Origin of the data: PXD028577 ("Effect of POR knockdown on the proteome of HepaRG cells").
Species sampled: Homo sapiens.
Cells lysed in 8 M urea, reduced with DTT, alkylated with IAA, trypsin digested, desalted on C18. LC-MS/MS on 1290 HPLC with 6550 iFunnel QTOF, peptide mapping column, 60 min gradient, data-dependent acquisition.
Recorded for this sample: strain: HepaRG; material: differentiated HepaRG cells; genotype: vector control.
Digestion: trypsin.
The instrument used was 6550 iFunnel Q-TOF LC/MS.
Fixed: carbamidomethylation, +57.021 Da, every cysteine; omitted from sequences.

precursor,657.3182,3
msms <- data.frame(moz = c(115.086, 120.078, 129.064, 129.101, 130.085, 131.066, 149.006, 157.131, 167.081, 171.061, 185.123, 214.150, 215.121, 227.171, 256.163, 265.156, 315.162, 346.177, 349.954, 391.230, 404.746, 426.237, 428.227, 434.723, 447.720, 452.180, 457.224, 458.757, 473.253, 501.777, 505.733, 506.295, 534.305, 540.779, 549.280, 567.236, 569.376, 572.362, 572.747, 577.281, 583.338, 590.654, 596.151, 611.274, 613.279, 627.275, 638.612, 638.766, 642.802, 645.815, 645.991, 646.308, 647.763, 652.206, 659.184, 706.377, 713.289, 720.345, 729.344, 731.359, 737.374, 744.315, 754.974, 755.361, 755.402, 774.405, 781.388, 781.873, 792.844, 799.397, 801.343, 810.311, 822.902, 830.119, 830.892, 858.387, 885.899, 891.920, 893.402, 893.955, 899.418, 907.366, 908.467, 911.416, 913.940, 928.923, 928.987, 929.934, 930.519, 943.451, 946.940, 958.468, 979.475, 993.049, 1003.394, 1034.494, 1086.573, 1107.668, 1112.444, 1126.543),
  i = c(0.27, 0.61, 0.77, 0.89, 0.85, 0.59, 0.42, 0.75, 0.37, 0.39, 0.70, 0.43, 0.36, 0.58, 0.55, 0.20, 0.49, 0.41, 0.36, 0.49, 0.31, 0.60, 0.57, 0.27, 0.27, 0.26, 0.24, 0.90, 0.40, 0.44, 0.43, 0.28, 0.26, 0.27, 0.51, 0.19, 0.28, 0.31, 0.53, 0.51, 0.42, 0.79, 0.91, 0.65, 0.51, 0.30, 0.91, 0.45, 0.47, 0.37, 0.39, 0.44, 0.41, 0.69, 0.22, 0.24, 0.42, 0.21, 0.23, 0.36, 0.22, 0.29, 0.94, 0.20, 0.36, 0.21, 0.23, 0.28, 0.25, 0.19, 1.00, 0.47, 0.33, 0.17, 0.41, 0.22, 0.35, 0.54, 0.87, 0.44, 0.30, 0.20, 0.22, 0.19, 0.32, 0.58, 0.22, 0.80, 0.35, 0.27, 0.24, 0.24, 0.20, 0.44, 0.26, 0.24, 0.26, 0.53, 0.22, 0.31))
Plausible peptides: {"LAALPENPPAIDWAYYK with a potassium ion in place of a proton (+37.956 Da) (unlocalised)": "35%"}
Observed mass: 1968.933 Da
Peak identities:
ion	m/z
y1-H2O	129.101
y1-NH3	130.085
a2	157.131
b2	185.123
b3	256.163
y12-NH3^2+	744.315
y13-NH3^2+	792.844
y13^2+	801.343
y15^2+	893.402
y16^2+	928.923
y7	958.468
y9	1126.543